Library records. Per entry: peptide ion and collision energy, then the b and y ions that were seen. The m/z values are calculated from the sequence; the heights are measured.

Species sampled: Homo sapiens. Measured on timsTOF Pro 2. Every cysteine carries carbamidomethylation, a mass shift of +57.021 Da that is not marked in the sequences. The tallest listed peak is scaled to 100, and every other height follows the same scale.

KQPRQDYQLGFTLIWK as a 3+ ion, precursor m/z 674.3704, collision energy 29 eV
333.192 43 y2
377.204 100 b6²⁺
446.276 38 y3
458.735 72 b7²⁺
489.295 72 y8²⁺
522.765 65 b8²⁺
579.307 74 b9²⁺
660.408 11 y5
731.875 46 b12²⁺
753.400 48 b6
788.418 87 b13²⁺
807.476 38 y6
844.960 100 b14²⁺
864.498 33 y7
882.975 60 y14²⁺
916.464 40 b7
937.999 63 b15²⁺
947.005 36 y15²⁺
977.582 35 y8
1105.641 45 y9

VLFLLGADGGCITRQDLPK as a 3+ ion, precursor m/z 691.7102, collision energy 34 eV
360.228 74 b3
472.277 21 y4
473.312 52 b4
586.396 52 b5
622.824 42 y11²⁺
680.338 59 y12²⁺
715.856 50 y13²⁺
744.367 100 y14²⁺
756.436 35 y6
800.909 63 y15²⁺
801.427 70 b15²⁺
857.451 50 y16²⁺
857.484 28 y7
858.941 59 b16²⁺
930.985 70 y17²⁺
1359.669 31 y12

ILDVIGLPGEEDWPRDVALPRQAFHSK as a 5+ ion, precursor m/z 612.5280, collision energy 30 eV
227.175 39 b2
342.202 58 b3
371.204 29 y3
441.271 38 b4
485.764 44 y8²⁺
518.272 52 y4
554.355 34 b5
611.376 100 b6
627.359 80 y11²⁺
724.460 48 b7
904.489 86 y15²⁺
970.522 23 y8
1026.524 33 y17²⁺
1119.556 56 y19²⁺
1168.083 27 y20²⁺
1253.135 64 y22²⁺

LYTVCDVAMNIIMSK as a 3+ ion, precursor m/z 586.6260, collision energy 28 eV
365.185 83 y3
478.269 52 y4
637.301 42 b5
705.396 74 y6
752.328 66 b6
836.437 100 y7
851.397 54 b7
907.474 46 y8
922.434 7 b8
1053.474 33 b9
1121.569 47 y10
1167.517 34 b10

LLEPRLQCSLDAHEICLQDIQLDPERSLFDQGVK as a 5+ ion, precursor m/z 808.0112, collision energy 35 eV
246.181 62 y2
347.182 59 y6²⁺
356.218 67 b3
425.761 78 b7²⁺
431.261 30 y4
546.288 100 y5
549.292 85 b9²⁺
638.338 77 y11²⁺
693.357 59 y6
695.852 75 y12²⁺
722.456 58 b6
752.394 89 y13²⁺
767.396 62 b13²⁺
816.423 47 y14²⁺
831.917 84 b14²⁺
850.515 12 b7
872.965 59 y15²⁺
888.459 40 b15²⁺
930.479 73 y16²⁺
968.474 53 b16²⁺
994.508 67 y17²⁺
1010.545 73 b8
1025.016 51 b17²⁺
1051.050 81 y18²⁺
1089.046 48 b18²⁺
1097.577 6 b9
1146.559 66 b19²⁺
1203.101 11 b20²⁺
1325.688 47 b11
1390.696 42 y12
1533.784 22 b13

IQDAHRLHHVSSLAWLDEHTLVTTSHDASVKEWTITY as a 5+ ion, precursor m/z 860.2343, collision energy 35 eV
283.129 49 y2
497.261 43 y4
554.792 58 b9²⁺
691.358 69 b12²⁺
725.354 73 y12²⁺
768.870 100 y13²⁺
812.383 61 y6
819.394 96 y14²⁺
919.452 86 y16²⁺
971.517 24 b8
975.994 58 y17²⁺
990.514 57 b17²⁺
1026.518 52 y18²⁺
1039.546 54 y8
1126.578 20 y9
1312.642 36 y11

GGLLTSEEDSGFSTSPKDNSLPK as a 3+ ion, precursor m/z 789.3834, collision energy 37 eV
228.134 97 b3
442.266 62 b5
444.282 67 y4
543.793 100 y10²⁺
558.325 82 y5
689.354 76 y13²⁺
732.870 61 y14²⁺
790.384 95 y15²⁺
801.446 48 y7
854.905 70 y16²⁺
919.426 58 y17²⁺
962.942 84 y18²⁺
985.531 56 y9
1013.466 66 y19²⁺
1070.008 59 y20²⁺
1173.611 48 y11
1377.701 19 y13
1579.760 7 y15

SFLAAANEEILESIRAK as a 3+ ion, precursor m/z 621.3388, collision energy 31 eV
235.108 38 b2
348.192 39 b3
374.251 31 y3
419.229 37 b4
487.335 29 y4
561.303 15 b6
574.367 27 y5
594.335 17 y10²⁺
651.357 36 y11²⁺
686.875 65 y12²⁺
703.410 56 y6
722.394 78 y13²⁺
757.912 100 y14²⁺
804.389 41 b8
814.454 71 y15²⁺
816.494 70 y7
887.989 22 y16²⁺
929.578 44 y8
1058.620 21 y9
1187.663 39 y10
1301.706 18 y11
1443.780 16 y13

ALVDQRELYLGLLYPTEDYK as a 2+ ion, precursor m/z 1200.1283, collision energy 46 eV
310.176 100 y2
554.246 10 y4
752.346 87 y6
915.409 76 y7
1201.658 63 b10
1474.746 10 y12
1647.911 52 b14

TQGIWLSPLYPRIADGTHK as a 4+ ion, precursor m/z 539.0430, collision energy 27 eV
284.172 37 y2
287.135 40 b3
400.219 36 b4
442.241 47 y4
497.775 39 y9²⁺
579.307 38 y10²⁺
586.298 32 b5
635.849 36 y11²⁺
684.375 100 y12²⁺
699.382 29 b6
727.891 31 y13²⁺
784.433 49 y14²⁺
877.473 41 y15²⁺
994.543 9 y9
996.551 5 b9
1157.606 10 y10

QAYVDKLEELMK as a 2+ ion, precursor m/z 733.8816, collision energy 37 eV
363.166 30 b3
391.237 66 y3
462.235 33 b4
649.323 44 y5
762.407 36 y6
890.502 10 y7
947.483 39 b8
1005.529 100 y8
1104.597 45 y9
1189.610 23 b10
1267.660 28 y10
1338.697 24 y11